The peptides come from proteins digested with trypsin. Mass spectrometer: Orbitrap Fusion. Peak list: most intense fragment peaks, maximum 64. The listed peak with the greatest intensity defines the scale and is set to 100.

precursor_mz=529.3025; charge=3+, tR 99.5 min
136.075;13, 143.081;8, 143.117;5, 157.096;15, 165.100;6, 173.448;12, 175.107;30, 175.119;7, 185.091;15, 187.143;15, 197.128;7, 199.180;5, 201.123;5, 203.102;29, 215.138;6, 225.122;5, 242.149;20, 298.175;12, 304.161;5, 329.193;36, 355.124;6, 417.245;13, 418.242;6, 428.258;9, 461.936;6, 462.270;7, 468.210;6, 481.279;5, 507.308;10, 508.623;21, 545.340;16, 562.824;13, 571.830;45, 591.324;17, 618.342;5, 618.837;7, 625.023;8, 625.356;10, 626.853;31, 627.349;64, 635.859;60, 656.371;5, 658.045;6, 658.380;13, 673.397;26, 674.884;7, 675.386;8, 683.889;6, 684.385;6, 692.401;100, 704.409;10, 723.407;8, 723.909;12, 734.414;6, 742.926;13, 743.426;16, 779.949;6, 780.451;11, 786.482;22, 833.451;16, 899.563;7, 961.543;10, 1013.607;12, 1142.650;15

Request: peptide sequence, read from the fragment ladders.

Precursor: m/z 529.3025; charge: 3+; neutral mass: 1584.886 Da.

y ladder as read from the C-terminus, with water plus a proton (19.018) as the base:
y1 175.119: +156.101 = R
y2 304.161: +129.042 = E
y3 417.245: +113.084 = L/I
y4 545.340: +128.095 = K
y5 673.397: +128.057 = Q
y6 786.482: +113.085 = L/I
y7 899.563: +113.081 = L/I
y8 1013.607: +114.044 = N
y9 1142.650: +129.043 = E
Last y ion to whole peptide (MH+): 443.24 = residues left unassigned

That gives <443.24>ENLLQKLER; these steps do not settle the rest. L stands for leucine or isoleucine, which have the same mass.

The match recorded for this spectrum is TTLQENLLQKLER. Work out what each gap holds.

Gap 443.24 -> TTLQ (443.238)
Peptide mass: 1584.884 Da (calculated).

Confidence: secure, 99%
Explained peaks: a2 at 175.107, y1 at 175.119, b2-18 at 185.091, int(TL-28) at 187.143, int(TL-18) at 197.128, b2 at 203.102, int(TL) at 215.138, int(LQ) at 242.149, b3-18 at 298.175, y2 at 304.161, y3 at 417.245, y11^3 at 461.936, y11^3 iso1 at 462.270, y8^2 at 507.308, y4 at 545.340, y9-18^2 at 562.824, y9^2 at 571.830, y10-18^2 at 626.853, y10-17^2 at 627.349, y10^2 at 635.859, y5-17 at 656.371, y5 at 673.397, y11-17^2 at 683.889, y11-17^2 iso1 at 684.385, y11^2 at 692.401, y12-17^2 at 734.414, y12^2 at 742.926, y12^2 iso1 at 743.426, y6 at 786.482, y7 at 899.563, y8 at 1013.607, y9 at 1142.650